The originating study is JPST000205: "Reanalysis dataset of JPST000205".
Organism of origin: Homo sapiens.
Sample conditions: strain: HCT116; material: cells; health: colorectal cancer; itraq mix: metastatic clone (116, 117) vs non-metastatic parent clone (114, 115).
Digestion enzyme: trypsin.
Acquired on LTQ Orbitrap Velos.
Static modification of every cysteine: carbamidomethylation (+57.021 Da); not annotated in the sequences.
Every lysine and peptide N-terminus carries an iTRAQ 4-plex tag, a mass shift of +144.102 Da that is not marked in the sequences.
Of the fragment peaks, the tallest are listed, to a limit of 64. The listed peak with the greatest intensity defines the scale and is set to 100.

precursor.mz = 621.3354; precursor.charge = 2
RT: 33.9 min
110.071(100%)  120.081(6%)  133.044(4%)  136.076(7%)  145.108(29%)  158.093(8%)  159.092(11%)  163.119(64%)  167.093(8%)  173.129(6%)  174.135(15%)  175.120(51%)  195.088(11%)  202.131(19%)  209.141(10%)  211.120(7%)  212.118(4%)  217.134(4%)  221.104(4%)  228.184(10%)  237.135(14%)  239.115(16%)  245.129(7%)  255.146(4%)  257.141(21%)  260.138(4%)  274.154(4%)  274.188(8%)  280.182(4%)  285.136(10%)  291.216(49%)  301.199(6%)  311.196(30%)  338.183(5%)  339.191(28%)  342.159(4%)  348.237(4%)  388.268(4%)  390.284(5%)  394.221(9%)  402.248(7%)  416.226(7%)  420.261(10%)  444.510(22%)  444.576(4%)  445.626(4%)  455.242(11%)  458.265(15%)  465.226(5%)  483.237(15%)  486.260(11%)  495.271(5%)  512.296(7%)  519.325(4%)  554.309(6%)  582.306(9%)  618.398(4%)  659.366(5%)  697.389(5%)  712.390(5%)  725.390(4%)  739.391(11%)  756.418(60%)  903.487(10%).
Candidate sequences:
#1 GHFPFTHVR, probability 0.99
Chemical formula: C56[13C]3H84N17[15N]O12
Calculated monoisotopic mass: 1240.6587 Da
Explained intensity: 64%
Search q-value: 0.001
From protein: Adapter molecule crk (CRK, P46108)
Location: 284-292
Species: Homo sapiens
Measured neutral mass: 1240.656 Da
Annotated peaks:
110.071(100%)(imm H)  120.081(6%)(imm F)  133.044(4%)(unassigned)  136.076(7%)(unassigned)  145.108(29%)(tag ion)  158.093(8%)(y1-NH3)  159.092(11%)(unassigned)  163.119(64%)(unassigned)  167.093(8%)(unassigned)  173.129(6%)(unassigned)  174.135(15%)(a1)  175.120(51%)(y1)  195.088(11%)(unassigned)  202.131(19%)(b1)  209.141(10%)(int(HV-CO))  211.120(7%)(int(TH-CO))  212.118(4%)(unassigned)  217.134(4%)(int(FP-CO))  221.104(4%)(int(TH-H2O))  228.184(10%)(unassigned)  237.135(14%)(int(HV))  239.115(16%)(int(TH))  245.129(7%)(int(FP))  255.146(4%)(unassigned)  257.141(21%)(int(HF-CO))  260.138(4%)(unassigned)  274.154(4%)(unassigned)  274.188(8%)(y2)  280.182(4%)(unassigned)  285.136(10%)(int(HF))  291.216(49%)(unassigned)  301.199(6%)(unassigned)  311.196(30%)(a2)  338.183(5%)(int(THV))  339.191(28%)(b2)  342.159(4%)(unassigned)  348.237(4%)(unassigned)  388.268(4%)(unassigned)  390.284(5%)(unassigned)  394.221(9%)(y3-NH3)  402.248(7%)(unassigned)  416.226(7%)(unassigned)  420.261(10%)(unassigned)  444.510(22%)(unassigned)  444.576(4%)(unassigned)  445.626(4%)(unassigned)  455.242(11%)(unassigned)  458.265(15%)(a3)  465.226(5%)(unassigned)  483.237(15%)(int(PFTH))  486.260(11%)(b3)  495.271(5%)(y4-NH3)  512.296(7%)(y4)  519.325(4%)(unassigned)  554.309(6%)(unassigned)  582.306(9%)(int(PFTHV))  618.398(4%)(unassigned)  659.366(5%)(y5)  697.389(5%)(unassigned)  712.390(5%)(unassigned)  725.390(4%)(unassigned)  739.391(11%)(y6-NH3)  756.418(60%)(y6)  903.487(10%)(y7).